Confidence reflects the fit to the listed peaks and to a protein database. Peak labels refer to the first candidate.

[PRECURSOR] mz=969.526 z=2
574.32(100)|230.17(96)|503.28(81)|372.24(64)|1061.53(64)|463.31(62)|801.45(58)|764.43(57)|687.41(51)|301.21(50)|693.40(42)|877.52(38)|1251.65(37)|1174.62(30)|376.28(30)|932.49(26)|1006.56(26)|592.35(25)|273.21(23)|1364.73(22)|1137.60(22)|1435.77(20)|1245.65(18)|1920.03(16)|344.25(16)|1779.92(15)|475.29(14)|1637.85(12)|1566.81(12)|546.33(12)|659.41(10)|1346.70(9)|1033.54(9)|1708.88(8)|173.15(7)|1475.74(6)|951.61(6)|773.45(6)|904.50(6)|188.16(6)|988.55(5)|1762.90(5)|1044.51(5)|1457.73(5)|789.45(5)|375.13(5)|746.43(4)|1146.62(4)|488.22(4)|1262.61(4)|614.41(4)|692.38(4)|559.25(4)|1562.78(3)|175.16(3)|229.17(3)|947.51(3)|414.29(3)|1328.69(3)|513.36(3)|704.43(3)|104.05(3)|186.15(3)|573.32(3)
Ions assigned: 376.28: y1 +K[TMT6plex], 463.31: y2 +S, 592.35: y3 +E, 693.40: y4 +T, 764.43: y5 +A, 877.52: y6 +I, 1006.56: y7 +E, 1137.60: y8 +M, 1251.65: y9 +N, 1364.73: y10 +L, 1435.77: y11 +A, 1566.81: y12 +M, 1637.85: y13 +A, 301.21: b1 +[TMT6plex]-A, 372.24: b2 +A, 503.28: b3 +M, 574.32: b4 +A, 687.41: b5 +L, 801.45: b6 +N, 932.49: b7 +M, 1061.53: b8 +E, 1174.62: b9 +I, 1245.65: b10 +A, 1346.70: b11 +T, 1475.74: b12 +E, 1562.78: b13 +S, 746.43: y5-H2O, 988.55: y7-H2O, 1044.51: b8-NH3, 1328.69: b11-H2O, 1457.73: b12-H2O, 273.21: a1, 344.25: a2, 475.29: a3, 546.33: a4, 659.41: a5, 773.45: a6, 904.50: a7, 1033.54: a8, 1146.62: a9, 375.13: internal NME, 488.22: internal LNME, 104.05: imm(M), 230.17: intact tag
Proposed peptide: [TMT6plex]-AAMALNMEIATESK[TMT6plex] (confident)
Modified residues: a TMT 6/10/11-plex tag on the N-terminus and a TMT 6/10/11-plex tag on K14
Calculated mass: 1937.0368 Da
Intensity explained: 92%
Backbone bonds with an ion: 13 of 13
Measured neutral mass: 1937.037 Da
Order taken from the database: none

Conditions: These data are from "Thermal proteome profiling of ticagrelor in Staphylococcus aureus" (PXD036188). organism=Staphylococcus aureus. Experimental condition: tmt mix: ticagrelor doses and temperatures (2D thermal proteome profiling). Protease for the digest: trypsin. Acquisition instrument: Q Exactive.